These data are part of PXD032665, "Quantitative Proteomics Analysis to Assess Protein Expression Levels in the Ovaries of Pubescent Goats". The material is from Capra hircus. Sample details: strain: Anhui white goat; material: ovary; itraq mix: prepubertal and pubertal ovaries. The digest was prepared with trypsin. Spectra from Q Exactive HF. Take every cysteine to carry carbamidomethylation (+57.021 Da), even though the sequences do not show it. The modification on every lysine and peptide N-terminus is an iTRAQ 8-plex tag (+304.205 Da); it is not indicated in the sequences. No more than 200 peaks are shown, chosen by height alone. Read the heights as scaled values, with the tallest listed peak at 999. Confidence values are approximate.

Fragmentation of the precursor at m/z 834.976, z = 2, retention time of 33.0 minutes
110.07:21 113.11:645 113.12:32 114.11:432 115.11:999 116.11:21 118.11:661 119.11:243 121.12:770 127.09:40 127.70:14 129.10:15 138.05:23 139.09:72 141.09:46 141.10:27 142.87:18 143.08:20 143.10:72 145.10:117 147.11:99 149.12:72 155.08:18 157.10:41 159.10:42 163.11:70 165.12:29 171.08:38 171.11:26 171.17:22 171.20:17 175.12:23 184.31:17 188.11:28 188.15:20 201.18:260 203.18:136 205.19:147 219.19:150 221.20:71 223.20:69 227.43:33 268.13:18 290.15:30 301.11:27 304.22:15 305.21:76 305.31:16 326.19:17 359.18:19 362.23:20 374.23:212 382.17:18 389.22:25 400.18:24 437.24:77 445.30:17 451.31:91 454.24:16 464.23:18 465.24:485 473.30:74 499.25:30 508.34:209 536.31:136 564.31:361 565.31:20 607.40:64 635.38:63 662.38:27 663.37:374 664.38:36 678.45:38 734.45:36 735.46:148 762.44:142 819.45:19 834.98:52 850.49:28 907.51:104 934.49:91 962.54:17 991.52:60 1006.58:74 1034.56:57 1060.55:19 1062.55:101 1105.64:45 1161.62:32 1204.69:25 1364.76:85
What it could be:
  CVVVGDGAVGK (firm)
PTMs: only the fixed ones
Formula: C58[13C]14H125N19[15N]2O21S
Calculated mass: 1667.9490 Da
Share of listed intensity explained: 72%
Cleavages seen: 10 of 10
Measured neutral mass: 1667.937 Da
Order not fixed by the main ion series: none
Matched peaks: 451.31: y1, 508.34: y2, 607.40: y3, 678.45: y4, 735.46: y5, 850.49: y6, 907.51: y7, 1006.58: y8, 1105.64: y9, 1204.69: y10, 465.24: b1, 564.31: b2, 663.37: b3, 762.44: b4, 819.45: b5, 934.49: b6, 991.52: b7, 1062.55: b8, 1161.62: b9, 437.24: a1, 536.31: a2, 635.38: a3, 734.45: a4, 834.98: precursor^2, 129.10: int(VG-CO), 157.10: int(VG), 301.11: int(GDGA), 113.11: reporter, 113.12: reporter, 114.11: reporter, 115.11: reporter, 116.11: reporter, 118.11: reporter, 119.11: reporter, 121.12: reporter, 565.31: b2 iso1, 664.38: b3 iso1